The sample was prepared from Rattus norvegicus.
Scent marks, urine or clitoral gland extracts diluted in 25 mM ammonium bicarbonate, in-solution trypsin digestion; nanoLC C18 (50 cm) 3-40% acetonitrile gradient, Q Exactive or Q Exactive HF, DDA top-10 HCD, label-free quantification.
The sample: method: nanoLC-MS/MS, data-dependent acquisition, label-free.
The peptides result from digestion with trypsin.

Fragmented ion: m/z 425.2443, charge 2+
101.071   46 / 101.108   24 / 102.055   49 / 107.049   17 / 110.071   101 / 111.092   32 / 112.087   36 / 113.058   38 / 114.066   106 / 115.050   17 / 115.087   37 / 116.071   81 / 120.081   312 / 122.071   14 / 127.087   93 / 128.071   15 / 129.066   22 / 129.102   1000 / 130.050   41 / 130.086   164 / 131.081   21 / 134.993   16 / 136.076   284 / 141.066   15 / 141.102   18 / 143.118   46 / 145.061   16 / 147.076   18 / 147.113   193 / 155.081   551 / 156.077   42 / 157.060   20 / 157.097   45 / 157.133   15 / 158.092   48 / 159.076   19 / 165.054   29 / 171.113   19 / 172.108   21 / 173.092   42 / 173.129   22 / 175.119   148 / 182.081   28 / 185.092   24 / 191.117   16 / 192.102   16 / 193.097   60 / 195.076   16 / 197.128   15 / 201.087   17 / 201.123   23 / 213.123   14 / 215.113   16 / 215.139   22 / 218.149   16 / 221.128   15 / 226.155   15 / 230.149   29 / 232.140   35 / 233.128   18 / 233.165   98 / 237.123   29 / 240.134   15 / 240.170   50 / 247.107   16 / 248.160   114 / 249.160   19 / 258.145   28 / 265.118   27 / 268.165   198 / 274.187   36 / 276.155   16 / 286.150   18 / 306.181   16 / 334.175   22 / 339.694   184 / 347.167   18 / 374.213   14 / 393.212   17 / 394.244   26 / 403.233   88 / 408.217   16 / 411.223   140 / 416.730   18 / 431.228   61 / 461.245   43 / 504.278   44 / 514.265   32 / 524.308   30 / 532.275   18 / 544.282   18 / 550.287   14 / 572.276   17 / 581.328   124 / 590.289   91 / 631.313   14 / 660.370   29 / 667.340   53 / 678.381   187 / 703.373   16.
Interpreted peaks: imm K 101.108 | y1-H2O 129.102 | y1-NH3 130.086 | imm Y 136.076 | y1 147.113 | b1 172.108 | y2-H2O 230.149 | y2 248.160 | internal-PGI 268.165 | internal-GIY 334.175 | y6(2+) 339.694 | y3-H2O 393.212 | y3 411.223 | parent-NH3(2+) 416.730 | internal-PGIY 431.228 | y4 524.308 | internal-PGIYT 532.275 | y5 581.328 | y6-H2O 660.370 | y6 678.381 | b6 703.373
Best candidate: (+43.01)-KPGIYTK (prob. 55%); else K(+43.01)PGIYTK (prob. 30%)
Too few site-determining ions to place the modification firmly.
Neutral mass: 848.474 Da